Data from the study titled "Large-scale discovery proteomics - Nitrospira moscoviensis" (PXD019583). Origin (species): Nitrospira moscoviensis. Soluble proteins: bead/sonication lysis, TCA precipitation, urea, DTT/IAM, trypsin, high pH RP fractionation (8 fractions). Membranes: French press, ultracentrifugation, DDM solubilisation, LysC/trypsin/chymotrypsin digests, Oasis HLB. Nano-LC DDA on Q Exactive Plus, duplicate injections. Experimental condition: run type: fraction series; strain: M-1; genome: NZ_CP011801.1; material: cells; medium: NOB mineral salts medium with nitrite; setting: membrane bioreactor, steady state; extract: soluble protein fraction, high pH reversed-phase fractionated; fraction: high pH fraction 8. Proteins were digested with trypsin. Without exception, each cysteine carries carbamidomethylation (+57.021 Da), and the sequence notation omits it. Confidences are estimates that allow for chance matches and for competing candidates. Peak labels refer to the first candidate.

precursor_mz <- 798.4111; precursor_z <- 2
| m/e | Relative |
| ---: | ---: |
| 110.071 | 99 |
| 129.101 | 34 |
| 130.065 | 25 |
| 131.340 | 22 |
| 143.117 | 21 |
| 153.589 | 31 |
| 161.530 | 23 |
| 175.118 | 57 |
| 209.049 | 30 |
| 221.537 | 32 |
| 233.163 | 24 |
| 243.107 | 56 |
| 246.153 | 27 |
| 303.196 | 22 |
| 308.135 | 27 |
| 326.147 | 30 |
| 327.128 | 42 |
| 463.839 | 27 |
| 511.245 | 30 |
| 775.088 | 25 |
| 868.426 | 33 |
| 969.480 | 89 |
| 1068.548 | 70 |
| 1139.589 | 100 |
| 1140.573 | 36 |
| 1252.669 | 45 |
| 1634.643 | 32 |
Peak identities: y11 (1139.589), y9 (969.480), y10 (1068.548), y1 (175.118), b2 (243.107), y12 (1252.669), b3-NH3 (327.128), y8 (868.426), b5-NH3 (511.245), b3-H2O (326.147)
Candidates, best first:
  QNTIAVTSSMLGAFR (99%)
Mods: none; Explained intensity: 51%; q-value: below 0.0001; Source protein: GTP cyclohydrolase 1 (folE, A0A0K2GHX1); Organism: Nitrospira moscoviensis; Order not fixed by the main ion series: Q1-N2, S8-F14